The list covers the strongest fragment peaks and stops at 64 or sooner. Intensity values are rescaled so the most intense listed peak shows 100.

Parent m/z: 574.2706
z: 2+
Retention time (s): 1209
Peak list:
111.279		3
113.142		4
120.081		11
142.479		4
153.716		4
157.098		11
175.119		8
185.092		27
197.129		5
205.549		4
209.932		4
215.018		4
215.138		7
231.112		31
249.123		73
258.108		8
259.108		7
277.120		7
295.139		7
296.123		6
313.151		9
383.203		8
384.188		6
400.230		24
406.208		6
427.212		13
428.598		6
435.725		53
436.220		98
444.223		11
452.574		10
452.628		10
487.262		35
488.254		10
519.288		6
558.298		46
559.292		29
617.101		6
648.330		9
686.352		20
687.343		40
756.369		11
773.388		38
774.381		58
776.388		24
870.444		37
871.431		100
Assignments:
y_1	175.12
y_3	400.23
y_4	487.26
y_5	558.30
y_6	687.34
y_7	774.38
y_8	871.43
y_8^2	436.22
b_2	277.12
y_3-NH3	383.20
y_7-H2O	756.37
y_8-H2O^2	427.21
b_2-H2O	259.11
a_2	249.12
internal PS-CO	157.10
internal PS	185.09
internal SPQ-H2O	295.14
internal SPQ	313.15
internal ASPQ	384.19
F immonium	120.08
Interpretation: EFPSQ(deam)ASPQR
Assignment confidence: 0.95
Mods: deamidation on Q5; Theoretical neutral mass: 1146.5306 Da; Mass error: -3.4 ppm; Matched intensity: 63%; Order not shown by the fragments: E1-F2, P8-Q9

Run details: This one is from Homo sapiens. The enzyme used for digestion was trypsin. Fragmentation was done with HCD.